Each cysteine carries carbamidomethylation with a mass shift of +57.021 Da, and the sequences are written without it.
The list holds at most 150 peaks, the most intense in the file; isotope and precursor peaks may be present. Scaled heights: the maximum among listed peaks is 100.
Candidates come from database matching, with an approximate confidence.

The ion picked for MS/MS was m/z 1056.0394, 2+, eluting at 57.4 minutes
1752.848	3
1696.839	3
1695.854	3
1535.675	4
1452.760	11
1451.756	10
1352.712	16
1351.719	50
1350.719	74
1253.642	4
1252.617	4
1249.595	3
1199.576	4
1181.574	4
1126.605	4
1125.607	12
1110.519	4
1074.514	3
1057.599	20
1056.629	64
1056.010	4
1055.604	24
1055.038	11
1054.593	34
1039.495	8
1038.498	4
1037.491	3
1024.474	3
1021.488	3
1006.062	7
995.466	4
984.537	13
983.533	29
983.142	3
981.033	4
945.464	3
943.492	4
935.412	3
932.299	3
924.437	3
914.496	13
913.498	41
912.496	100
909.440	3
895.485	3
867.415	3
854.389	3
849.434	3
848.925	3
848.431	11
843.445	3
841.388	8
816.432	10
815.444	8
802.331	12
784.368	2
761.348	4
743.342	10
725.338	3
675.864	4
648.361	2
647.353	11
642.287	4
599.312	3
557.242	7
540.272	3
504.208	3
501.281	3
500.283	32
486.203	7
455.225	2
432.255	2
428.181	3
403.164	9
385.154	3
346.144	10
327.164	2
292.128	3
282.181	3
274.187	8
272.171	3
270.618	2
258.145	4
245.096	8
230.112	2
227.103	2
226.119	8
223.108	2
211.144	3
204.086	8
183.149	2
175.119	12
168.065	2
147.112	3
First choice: SVATGPM[Oxidation]TPQAAAPPAFPEVR [high]
Monoisotopic mass: 2110.0517 Da | Matched intensity: 62% | Bonds covered: 12 of 20 | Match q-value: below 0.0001 | Source protein: G protein-regulated inducer of neurite outgrowth 1 (GPRIN1, Q7Z2K8) | Location: 870-890
Peak assignments:
y8 912.50
y13 1350.72
y13 iso1 1351.72
y8 iso1 913.50
y4 500.28
y9 983.53
y13 iso2 1352.71
y8 iso2 914.50
y9 iso1 984.54
y11 1125.61
y1 175.12
y16++ 848.43
y5 647.35
y14 iso1 1452.76
y14 1451.76
internal PM[Oxidation]T 346.14
b8-H2O 743.34
y16-CH4SO++ 816.43
internal TGPM[Oxidation] 403.16
b11-H2O 1039.50
y7 815.44
internal PM[Oxidation] 245.10
y2 274.19
internal PQ 226.12
b3 258.15
b13-H2O 1181.57
b8 761.35
y13++ 675.86
b13 1199.58
y11 iso1 1126.61
b12-H2O 1110.52
b7-H2O 642.29
y16 1695.85
internal PE 227.10
y5 iso1 648.36
internal ATG 230.11

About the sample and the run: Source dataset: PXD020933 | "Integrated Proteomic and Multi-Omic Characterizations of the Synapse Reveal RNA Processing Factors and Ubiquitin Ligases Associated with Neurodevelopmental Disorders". Species listed for the study: Homo sapiens and Mus musculus. Experimental condition: strain: hiPSC-derived induced neurons; material: induced neurons; time: 3 weeks; extract: postsynaptic density fraction. Protein digestion was performed with trypsin. Instrument: Q Exactive (fragmentation by HCD).